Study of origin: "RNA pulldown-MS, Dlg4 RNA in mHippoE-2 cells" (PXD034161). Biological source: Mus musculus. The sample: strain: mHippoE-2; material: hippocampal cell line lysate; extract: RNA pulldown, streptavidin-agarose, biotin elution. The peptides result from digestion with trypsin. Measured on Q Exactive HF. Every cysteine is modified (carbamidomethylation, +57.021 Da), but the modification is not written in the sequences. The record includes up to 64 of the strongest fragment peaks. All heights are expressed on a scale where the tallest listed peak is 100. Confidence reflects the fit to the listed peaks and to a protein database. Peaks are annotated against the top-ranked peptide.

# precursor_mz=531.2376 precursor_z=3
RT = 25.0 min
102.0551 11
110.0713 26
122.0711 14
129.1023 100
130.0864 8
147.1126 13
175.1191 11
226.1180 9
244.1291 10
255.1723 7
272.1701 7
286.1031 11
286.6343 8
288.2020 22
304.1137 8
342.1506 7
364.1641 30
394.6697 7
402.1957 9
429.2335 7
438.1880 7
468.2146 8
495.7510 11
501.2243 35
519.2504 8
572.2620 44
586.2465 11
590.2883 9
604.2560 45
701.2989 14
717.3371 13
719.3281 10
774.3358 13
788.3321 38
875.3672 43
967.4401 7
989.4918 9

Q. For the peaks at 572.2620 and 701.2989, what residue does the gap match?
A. gap=129.0369; residue=glutamate (E); residue mass=129.0426

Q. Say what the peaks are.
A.
- 147.1126: y1
- 364.1641: y3
- 501.2243: y4
- 572.2620: y5
- 286.6343: y5++
- 701.2989: y6
- 788.3321: y7
- 394.6697: y7++
- 875.3672: y8
- 438.1880: y8++
- 402.1957: b4
- 604.2560: b6
- 717.3371: b7
- 129.1023: y1-H2O
- 130.0864: y1-NH3
- 342.1506: y6-H2O++
- 586.2465: b6-H2O
- 244.1291: int DK
- 286.1031: int TSD-H2O
- 304.1137: int TSD
- 102.0551: imm. E
- 110.0713: imm. H

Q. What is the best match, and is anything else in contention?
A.
  GDKTSDLSSEAHCGK - very high, 99%

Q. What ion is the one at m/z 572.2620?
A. The ion at m/z 572.2620 is y5, corresponding to the last 5 residues (AHCGK), charge 1+.

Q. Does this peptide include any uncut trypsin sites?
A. Missed sites: 1, after K3.

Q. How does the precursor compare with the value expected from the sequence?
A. Error in ppm: -2.2 (calculated m/z 531.2387).